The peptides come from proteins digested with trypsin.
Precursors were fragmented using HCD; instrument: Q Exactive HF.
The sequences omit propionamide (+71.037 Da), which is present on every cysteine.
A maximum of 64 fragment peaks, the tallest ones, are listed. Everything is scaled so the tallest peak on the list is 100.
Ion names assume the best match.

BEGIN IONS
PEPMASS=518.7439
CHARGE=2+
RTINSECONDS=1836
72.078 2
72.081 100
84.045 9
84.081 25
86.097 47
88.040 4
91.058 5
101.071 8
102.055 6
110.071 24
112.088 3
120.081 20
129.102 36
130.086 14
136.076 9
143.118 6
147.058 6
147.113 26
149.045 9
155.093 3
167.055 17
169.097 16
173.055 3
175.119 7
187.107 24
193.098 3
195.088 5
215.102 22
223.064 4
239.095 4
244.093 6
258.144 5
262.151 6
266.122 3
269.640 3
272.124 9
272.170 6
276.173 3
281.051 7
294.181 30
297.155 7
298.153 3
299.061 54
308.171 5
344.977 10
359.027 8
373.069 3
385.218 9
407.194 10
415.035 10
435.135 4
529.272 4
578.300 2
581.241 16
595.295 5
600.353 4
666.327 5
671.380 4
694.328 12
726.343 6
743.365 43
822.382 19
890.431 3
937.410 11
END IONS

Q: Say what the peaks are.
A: 147.113 -> y1; 407.194 -> y3; 581.241 -> y4; 694.328 -> y5; 822.382 -> y7; 937.410 -> y8; 215.102 -> b2; 272.124 -> b3; 129.102 -> y1-H2O; 130.086 -> y1-NH3; 258.144 -> y2-H2O; 187.107 -> a2; 244.093 -> int(DGA); 435.135 -> int(CME); 72.081 -> V immonium; 84.045 -> E-H2O immonium; 84.081 -> K-NH3 immonium; 86.097 -> L/I immonium; 88.040 -> D immonium; 102.055 -> E immonium

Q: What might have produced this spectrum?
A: VDGALCMEK
Estimated probability: 0.99
Probably co-isolated: RLDGSVDFK [z=2] - 294.181 -> y2; 385.218 -> b3; 529.272 -> b5; 743.365 -> b7; 890.431 -> b8